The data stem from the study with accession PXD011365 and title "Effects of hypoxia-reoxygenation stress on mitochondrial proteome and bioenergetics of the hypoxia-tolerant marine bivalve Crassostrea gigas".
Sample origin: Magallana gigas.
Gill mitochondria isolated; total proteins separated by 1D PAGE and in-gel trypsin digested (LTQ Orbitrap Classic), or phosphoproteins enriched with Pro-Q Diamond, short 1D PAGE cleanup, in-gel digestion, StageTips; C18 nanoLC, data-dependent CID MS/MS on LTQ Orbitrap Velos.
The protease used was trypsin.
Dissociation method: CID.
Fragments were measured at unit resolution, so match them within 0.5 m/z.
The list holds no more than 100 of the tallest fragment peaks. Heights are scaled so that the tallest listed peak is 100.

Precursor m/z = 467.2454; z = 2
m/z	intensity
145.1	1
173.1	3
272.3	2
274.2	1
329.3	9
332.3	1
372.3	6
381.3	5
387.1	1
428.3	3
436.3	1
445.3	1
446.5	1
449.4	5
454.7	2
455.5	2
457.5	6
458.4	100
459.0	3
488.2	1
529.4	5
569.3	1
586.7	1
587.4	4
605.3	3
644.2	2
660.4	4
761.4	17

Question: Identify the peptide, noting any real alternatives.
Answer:
* TATMTVGPR [99%]

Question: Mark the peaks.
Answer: y2 = 272.3; y3 = 329.3; y4 = 428.3; y5 = 529.4; y6 = 660.4; y7 = 761.4; y7++ = 381.3; b2 = 173.1; b6 = 605.3; y7-H2O++ = 372.3; b6-H2O = 587.4; precursor-H2O++ = 458.4

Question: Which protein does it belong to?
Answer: Catalase (CGI_10003355, K1PNZ5), residues 36 to 44 (other genes whose proteins hold it: 1).

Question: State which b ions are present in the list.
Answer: b2 and b6.

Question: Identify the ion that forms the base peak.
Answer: m/z 458.4 corresponds to precursor-H2O++, i.e. the whole peptide after loss of water.

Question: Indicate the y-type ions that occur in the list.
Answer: y2, y3, y4, y5, y6 and y7.